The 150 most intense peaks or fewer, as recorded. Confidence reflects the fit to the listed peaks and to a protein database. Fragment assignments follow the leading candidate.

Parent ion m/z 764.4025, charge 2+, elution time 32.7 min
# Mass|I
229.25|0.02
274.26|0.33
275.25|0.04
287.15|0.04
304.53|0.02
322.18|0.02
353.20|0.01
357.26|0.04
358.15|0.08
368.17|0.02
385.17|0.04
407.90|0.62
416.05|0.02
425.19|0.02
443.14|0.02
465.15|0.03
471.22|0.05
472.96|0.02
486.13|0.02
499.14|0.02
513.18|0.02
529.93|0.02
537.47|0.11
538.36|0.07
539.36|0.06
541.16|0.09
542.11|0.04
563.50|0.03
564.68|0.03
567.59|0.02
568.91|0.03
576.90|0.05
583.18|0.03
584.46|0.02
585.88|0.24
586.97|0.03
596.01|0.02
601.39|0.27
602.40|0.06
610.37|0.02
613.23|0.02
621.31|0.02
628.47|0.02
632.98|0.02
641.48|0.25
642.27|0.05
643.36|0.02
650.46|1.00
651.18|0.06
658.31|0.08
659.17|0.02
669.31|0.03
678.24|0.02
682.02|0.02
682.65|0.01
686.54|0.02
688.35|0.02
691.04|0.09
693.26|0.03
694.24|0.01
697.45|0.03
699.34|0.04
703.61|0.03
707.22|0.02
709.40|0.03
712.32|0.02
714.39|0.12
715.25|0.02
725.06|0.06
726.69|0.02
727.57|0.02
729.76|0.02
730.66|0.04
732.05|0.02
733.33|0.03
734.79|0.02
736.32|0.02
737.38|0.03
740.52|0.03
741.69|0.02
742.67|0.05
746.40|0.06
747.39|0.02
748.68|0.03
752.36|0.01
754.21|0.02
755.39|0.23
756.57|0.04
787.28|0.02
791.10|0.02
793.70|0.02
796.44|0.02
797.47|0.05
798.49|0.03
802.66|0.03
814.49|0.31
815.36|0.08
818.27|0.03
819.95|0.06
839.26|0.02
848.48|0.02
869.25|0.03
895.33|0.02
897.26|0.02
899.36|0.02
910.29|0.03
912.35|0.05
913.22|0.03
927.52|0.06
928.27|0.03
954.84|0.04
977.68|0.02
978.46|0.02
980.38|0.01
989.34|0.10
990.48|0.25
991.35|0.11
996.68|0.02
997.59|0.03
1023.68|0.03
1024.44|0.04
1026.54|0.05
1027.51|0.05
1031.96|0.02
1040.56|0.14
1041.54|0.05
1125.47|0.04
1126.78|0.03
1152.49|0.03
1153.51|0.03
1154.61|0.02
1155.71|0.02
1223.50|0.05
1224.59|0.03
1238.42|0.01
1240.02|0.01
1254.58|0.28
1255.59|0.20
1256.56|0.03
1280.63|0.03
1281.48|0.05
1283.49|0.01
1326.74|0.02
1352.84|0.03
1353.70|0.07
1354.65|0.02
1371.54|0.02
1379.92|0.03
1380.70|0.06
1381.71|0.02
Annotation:
274.26  y2+
601.39  y5+
814.49  y7+
407.90  y7++
585.88  y10++
650.46  y11++
229.25  b2+
358.15  b3+
471.22  b4+
714.39  b6+
927.52  b8+
1254.58  b11+
1353.70  b12+
797.47  y7-NH3+
1040.56  y9-NH3+
641.48  y11-H2O++
755.39  p-H2O++
602.40  y5+ iso1
715.25  b6+ iso1
798.49  y7-NH3+ iso1
815.36  y7+ iso1
1041.54  y9-NH3+ iso1
1255.59  b11+ iso1
1354.65  b12+ iso1
Possible sequences:
  IDEIQDGRPTEVR (secure)
Molecular formula: C63H106N20O24; Theoretical neutral mass: 1526.7689 Da; Error: +14.1 ppm; Intensity explained: 52%; Bonds covered: 7 of 12

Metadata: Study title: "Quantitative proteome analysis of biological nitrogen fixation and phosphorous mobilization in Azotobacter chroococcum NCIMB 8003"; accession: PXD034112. The sample: organism: Azotobacter chroococcum; strain: NCIMB 8003; material: cells. Proteolysis: trypsin. Instrument: Orbitrap Fusion (fragmentation by CID). Fragment masses are of low resolution, good to about 0.5 m/z.